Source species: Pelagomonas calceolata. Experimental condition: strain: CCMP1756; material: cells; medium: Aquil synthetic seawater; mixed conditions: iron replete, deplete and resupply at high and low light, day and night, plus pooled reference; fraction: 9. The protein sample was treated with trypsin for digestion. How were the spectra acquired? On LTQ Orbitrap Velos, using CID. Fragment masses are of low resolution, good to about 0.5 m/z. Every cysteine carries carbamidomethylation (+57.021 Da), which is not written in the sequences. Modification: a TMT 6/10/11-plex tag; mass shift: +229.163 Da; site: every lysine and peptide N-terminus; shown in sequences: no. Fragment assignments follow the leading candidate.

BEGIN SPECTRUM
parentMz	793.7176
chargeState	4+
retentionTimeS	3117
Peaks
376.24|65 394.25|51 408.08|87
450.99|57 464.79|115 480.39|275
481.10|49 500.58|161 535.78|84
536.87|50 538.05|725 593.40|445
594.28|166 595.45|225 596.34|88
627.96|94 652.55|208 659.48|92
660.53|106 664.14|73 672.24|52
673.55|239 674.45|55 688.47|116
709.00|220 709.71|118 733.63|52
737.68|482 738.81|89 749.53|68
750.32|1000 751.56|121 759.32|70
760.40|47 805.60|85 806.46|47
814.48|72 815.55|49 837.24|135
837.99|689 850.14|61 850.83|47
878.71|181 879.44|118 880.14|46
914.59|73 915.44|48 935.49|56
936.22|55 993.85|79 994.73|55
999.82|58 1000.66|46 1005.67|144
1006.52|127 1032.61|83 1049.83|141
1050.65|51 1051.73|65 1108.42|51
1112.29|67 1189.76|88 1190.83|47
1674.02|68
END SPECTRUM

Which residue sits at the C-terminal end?
K = lysine.

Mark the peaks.
- y1, 376.24
- y2, 733.63
- y4^2, 480.39
- y5^2, 538.05
- y6, 1189.76
- y6^2, 595.45
- y9^2, 750.32
- y10^2, 814.48
- y11^2, 850.14
- y12^2, 878.71
- y15^2, 1051.73
- b3^2, 408.08
- b4^2, 464.79
- b5, 999.82
- b5^2, 500.58
- b6^2, 535.78
- b7^2, 593.40
- b8^2, 673.55
- b9^2, 709.00
- b10^2, 737.68
- b12, 1674.02
- b12^2, 837.24
- b14^2, 935.49
- b16^2, 1049.83
- y10-H2O^2, 805.60
- b5 isotope, 1000.66
- y6 isotope, 1190.83

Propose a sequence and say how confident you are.
DKIIAADCAGAEPVIDDIIKK (confidence 0.99)

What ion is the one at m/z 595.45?
The peak at m/z 595.45 is y6^2: the last 6 residues (DDIIKK), charge 2+.

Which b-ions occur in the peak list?
b3, b4, b5, b6, b7, b8, b9, b10, b12, b14 and b16.